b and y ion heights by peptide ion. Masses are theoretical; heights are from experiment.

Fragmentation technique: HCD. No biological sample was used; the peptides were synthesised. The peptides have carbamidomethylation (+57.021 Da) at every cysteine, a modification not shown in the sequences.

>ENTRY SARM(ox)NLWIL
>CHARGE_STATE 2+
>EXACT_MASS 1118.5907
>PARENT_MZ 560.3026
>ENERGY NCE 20
#mass/charge	abundance	Annotation
132.102	78	y1
245.186	432	y2
345.174	15	b6^2
431.265	73	y3
438.213	540	b7^2
481.268	282	y7^2
494.755	999	b8^2
576.256	25	b5
689.340	213	b6
875.419	718	b7
988.503	92	b8

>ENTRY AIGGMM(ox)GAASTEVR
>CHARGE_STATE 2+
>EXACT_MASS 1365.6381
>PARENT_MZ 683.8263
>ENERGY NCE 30
#mass/charge	abundance	Annotation
175.119	139	y1
185.128	167	b2
242.150	56	b3
274.187	190	y2
299.171	102	b4
403.230	77	y3
430.212	66	b5
469.224	235	y9^2
504.278	133	y4
534.744	165	y10^2
563.255	32	y11^2
577.247	46	b6
591.310	364	y5
591.766	178	y12^2
648.308	95	y13^2
662.347	595	y6
705.306	25	b8
733.384	222	y7
776.343	18	b9
790.405	999	y8
937.441	386	y9
1068.481	68	y10
1125.503	62	y11
1182.524	339	y12

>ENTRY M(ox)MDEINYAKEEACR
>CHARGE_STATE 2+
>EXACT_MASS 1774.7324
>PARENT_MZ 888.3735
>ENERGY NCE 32
#mass/charge	abundance	Annotation
175.119	235	y1
279.083	389	b2
335.150	50	y2
394.110	346	b3
406.187	276	y3
523.153	493	b4
535.229	284	y4
570.759	89	y9^2
627.301	47	y10^2
636.237	36	b5
664.272	451	y5
691.822	98	y11^2
749.336	88	y12^2
792.367	485	y6
863.404	649	y7
1026.467	495	y8
1140.510	999	y9
1253.594	331	y10
1382.637	93	y11
1497.664	174	y12

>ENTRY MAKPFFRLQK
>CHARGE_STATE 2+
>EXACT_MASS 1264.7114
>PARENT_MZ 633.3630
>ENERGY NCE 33
#mass/charge	abundance	Annotation
147.113	141	y1
203.085	23	b2
275.171	18	y2
331.180	45	b3
428.233	29	b4
468.277	147	y7^2
532.324	112	y8^2
691.425	46	y5
838.493	88	y6
935.546	999	y7
1063.641	47	y8
1134.678	36	y9

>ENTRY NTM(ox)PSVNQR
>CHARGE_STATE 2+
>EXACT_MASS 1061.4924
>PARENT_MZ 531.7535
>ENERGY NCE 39
#mass/charge	abundance	Annotation
175.119	92	y1
216.098	108	b2
303.178	27	y2
350.690	106	y6^2
363.133	20	b3
417.220	87	y3
516.289	68	y4
603.321	132	y5
700.374	999	y6
847.409	46	y7

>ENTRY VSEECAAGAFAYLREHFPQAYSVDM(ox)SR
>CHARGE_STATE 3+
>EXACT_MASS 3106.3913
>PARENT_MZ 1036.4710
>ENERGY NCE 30
#mass/charge	abundance	Annotation
175.119	538	y1
187.108	201	b2
316.150	143	b3
409.186	340	y3
445.193	145	b4
585.266	428	y10^2
605.224	149	b5
710.314	124	y6
727.330	148	y12^2
873.377	203	y7
896.410	331	b16^2
926.444	151	y15^2
944.414	244	y8
969.944	526	b17^2
1007.976	256	y16^2
1043.494	316	y17^2
1082.500	172	b19^2
1117.028	359	y18^2
1118.018	242	b20^2
1152.547	319	y19^2
1169.526	742	y10
1181.058	999	y20^2
1216.576	784	y21^2
1252.095	371	y22^2
1332.110	291	y23^2
1396.631	216	y24^2

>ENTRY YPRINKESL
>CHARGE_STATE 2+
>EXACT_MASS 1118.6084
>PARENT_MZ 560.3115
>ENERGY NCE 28
#mass/charge	abundance	Annotation
132.102	121	y1
219.134	475	y2
348.177	53	y3
386.727	159	b6^2
417.224	84	b3
451.248	904	b7^2
476.271	68	y4
478.780	197	y8^2
494.764	999	b8^2
530.309	33	b4
644.352	208	b5
772.446	488	b6
859.500	52	y7
901.489	549	b7

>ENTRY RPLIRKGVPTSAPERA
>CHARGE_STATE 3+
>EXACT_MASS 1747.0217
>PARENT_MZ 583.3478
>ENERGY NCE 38
#mass/charge	abundance	Annotation
236.629	29	y4^2
246.156	268	y2
318.719	115	b5^2
367.245	25	b3
382.766	86	b6^2
411.277	73	b7^2
414.714	223	y8^2
460.811	110	b8^2
472.251	246	y4
480.329	99	b4
543.289	113	y5
556.807	31	y11^2
603.378	142	b11^2
636.430	53	b5
638.896	453	b12^2
687.422	39	b13^2
691.399	43	y13^2
731.368	265	y7
747.941	81	y14^2
751.944	427	b14^2
764.525	41	b6
796.468	999	y15^2
828.421	678	y8
927.489	47	y9
984.511	84	y10
1112.606	112	y11

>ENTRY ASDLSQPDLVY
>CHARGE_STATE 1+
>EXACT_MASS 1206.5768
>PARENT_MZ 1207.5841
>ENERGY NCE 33
#mass/charge	abundance	Annotation
159.076	51	b2
182.081	16	y1
274.103	999	b3
281.150	75	y2
387.187	403	b4
394.234	36	y3
474.219	284	b5
509.261	9	y4
602.278	200	b6
606.313	388	y5
699.331	17	b7
734.372	17	y6
814.358	19	b8
927.442	44	b9
1026.510	15	b10

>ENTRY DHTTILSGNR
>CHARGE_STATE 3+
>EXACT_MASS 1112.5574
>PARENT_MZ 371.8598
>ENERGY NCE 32
#mass/charge	abundance	Annotation
127.050	4	b2^2
175.119	834	y1
217.111	17	y4^2
253.093	452	b2
289.162	40	y2
346.183	248	y3
354.141	131	b3
433.215	999	y4
455.188	167	b4
546.299	195	y5
568.273	63	b5
659.383	9	y6

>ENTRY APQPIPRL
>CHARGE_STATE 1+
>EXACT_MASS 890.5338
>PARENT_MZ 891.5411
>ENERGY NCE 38
#mass/charge	abundance	Annotation
169.097	247	b2
297.156	846	b3
385.256	871	y3
394.208	999	b4
507.293	618	b5
595.393	727	y5
723.451	103	y6
760.446	234	b7